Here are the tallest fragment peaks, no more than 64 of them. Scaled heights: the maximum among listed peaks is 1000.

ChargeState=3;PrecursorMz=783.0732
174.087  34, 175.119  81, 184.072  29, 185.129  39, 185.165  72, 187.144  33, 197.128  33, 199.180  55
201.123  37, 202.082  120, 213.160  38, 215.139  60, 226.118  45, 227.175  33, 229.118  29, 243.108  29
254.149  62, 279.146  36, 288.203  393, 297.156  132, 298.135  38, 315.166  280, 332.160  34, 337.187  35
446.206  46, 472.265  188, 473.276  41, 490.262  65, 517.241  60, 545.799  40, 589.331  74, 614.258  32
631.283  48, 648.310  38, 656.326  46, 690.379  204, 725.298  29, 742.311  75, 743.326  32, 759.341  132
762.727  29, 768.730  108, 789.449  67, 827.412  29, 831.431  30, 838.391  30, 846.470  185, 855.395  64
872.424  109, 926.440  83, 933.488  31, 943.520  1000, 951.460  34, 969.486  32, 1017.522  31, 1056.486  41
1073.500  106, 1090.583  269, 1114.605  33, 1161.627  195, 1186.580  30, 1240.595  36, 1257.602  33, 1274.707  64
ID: NSLPAYNANQLAFPGVTVSDIR
ID confidence: firm
Mods: none | Chemical formula: C104H163N29O33 | Theoretical neutral mass: 2346.1968 Da | Precursor error: +0.4 ppm | Bonds covered: 13 of 21 | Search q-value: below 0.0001 | Source protein: Tyrosinase copper-binding domain-containing protein (100116823, A0A7M6UVN2) | Stretches of unproven order: N1-S2, P4-Q10, S19-D20
Identified fragments: a2 174.087, y1 175.119, b2-H2O 184.072, LA internal 185.129, SL internal 201.123, b2 202.082, DI internal 229.118, NQ internal 243.108, PGV internal 254.149, y2 288.203, b3-H2O 297.156, b3-NH3 298.135, b3 315.166, PAY internal 332.160, PAYN internal 446.206, y9^2 472.265, y4 490.262, PAYNA internal 517.241, y10^2 545.799, y5 589.331, PAYNAN internal 631.283, y6 690.379, y7 789.449, y8 846.470, y9 943.520, b10-NH3 1056.486, b10 1073.500, y10 1090.583, y11 1161.627, b11 1186.580, b12-NH3 1240.595, y12 1274.707

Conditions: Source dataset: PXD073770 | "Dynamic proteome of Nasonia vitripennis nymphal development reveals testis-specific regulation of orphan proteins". Sample from Nasonia vitripennis. Digestion was done with trypsin. The mass spectrometer used for acquisition was Q Exactive HF.